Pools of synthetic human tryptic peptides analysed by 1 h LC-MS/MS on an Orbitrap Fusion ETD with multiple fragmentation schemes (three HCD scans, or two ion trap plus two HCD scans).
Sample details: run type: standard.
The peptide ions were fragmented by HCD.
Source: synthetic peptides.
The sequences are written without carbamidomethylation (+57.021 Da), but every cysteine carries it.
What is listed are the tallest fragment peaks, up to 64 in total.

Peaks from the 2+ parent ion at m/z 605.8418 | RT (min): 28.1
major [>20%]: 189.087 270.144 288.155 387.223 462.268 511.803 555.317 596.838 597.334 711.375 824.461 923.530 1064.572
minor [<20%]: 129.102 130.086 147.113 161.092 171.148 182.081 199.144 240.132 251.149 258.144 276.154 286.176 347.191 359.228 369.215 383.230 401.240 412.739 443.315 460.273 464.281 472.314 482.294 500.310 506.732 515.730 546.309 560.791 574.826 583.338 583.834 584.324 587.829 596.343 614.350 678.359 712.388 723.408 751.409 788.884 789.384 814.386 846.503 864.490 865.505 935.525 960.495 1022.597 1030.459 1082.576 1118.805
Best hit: TSVVLNHLAEK (prob. 99%)
Modifications: none
Calculated mass: 1209.6717 Da
Precursor error: -2.2 ppm
Intensity explained: 90%
Bond coverage: 10 of 10
Neutral mass: 1209.669 Da
Order not fixed by the main ion series: none
Fragment matches:
129.10 y1-H2O
130.09 y1-NH3
147.11 y1
161.09 a2
171.15 int(VV-CO)
189.09 b2
199.14 int(VV)
251.15 int(HL)
258.14 y2-H2O
270.14 b3-H2O
276.15 y2
286.18 int(SVV)
288.16 b3
347.19 y3
359.23 a4
369.22 b4-H2O
387.22 b4
460.27 y4
462.27 y8 2+
472.31 a5
482.29 b5-H2O
500.31 b5
511.80 y9 2+
546.31 y10-H2O 2+
555.32 y10 2+
596.34 b6-H2O
596.84 parent-H2O 2+
597.33 y5
614.35 b6
711.38 y6
723.41 a7
751.41 b7
824.46 y7
864.49 b8
923.53 y8
935.53 b9
1022.60 y9
1064.57 b10